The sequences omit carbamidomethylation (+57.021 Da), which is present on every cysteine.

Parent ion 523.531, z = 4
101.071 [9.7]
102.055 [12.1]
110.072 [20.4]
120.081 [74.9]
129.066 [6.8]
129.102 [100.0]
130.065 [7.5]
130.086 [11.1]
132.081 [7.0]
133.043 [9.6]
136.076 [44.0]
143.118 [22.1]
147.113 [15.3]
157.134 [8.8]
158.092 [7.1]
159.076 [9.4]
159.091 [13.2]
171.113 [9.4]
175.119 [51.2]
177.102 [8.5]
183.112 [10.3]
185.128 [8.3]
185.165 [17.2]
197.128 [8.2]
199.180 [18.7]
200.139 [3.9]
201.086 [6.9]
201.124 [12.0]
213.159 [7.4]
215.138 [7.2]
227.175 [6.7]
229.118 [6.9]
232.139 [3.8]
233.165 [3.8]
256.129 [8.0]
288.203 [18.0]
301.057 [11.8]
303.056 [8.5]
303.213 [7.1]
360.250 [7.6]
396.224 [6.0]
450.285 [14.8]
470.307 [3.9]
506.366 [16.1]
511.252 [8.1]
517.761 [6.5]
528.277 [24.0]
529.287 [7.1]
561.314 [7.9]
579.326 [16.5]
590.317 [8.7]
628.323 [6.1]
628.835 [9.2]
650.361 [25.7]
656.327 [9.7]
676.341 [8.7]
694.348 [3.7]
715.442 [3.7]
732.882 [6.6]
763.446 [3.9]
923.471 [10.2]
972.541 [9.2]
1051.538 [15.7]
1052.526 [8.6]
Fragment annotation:
- 175.12: y(1)+ +R
- 303.21: y(2)+ +K
- 450.29: y(3)+ +F
- 579.33: y(4)+ +E
- 650.36: y(5)+ +A
- 763.45: y(6)+ +L
- 923.47: y(7)+ +C
- 1051.54: y(8)+ +Q
- 590.32: y(9)++ +K
- 732.88: y(12)++ +N[+0.9840]GL
- 200.14: b(2)+ +KA
- 528.28: b(5)+ +VND
- 158.09: y(1)-NH3+
- 561.31: y(4)-H2O+
- 517.76: y(8)-NH3++
- 183.11: b(2)-NH3+
- 396.22: b(4)-NH3+
- 511.25: b(5)-NH3+
- 256.13: b(5)-NH3++
- 656.33: b(12)-NH3++
- 101.07: immonium Q
- 102.06: immonium E
- 120.08: immonium F
- 133.04: immonium C(cam)
Rank 1: KAVNDVN[+0.9840]GLKQCLAEFKR
Confidence: confident
Modified residues: deamidation on N7 | Chemical formula: C90H151N27O28S | Theoretical neutral mass: 2090.0943 Da | Explained intensity: 41% | Protein match: Probable rRNA-processing protein EBP2 (EBNA1BP2, Q99848) | Protein positions: 45-62 | Order not shown by the fragments: K1-A2, V3-D5, N7-L9

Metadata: Source organism: Homo sapiens. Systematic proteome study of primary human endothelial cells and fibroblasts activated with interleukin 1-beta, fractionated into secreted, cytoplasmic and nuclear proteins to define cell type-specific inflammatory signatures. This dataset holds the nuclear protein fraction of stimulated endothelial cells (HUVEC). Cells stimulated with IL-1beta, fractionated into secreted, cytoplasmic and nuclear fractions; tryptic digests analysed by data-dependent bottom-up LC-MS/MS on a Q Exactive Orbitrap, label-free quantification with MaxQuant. Sample conditions: strain: HUVEC (primary human umbilical vein endothelial cells); material: endothelial cells; treatment: interleukin 1-beta; extract: nuclear protein fraction; method: label-free DDA, Q Exactive. Digestion was done with trypsin. How were the ions fragmented? By HCD.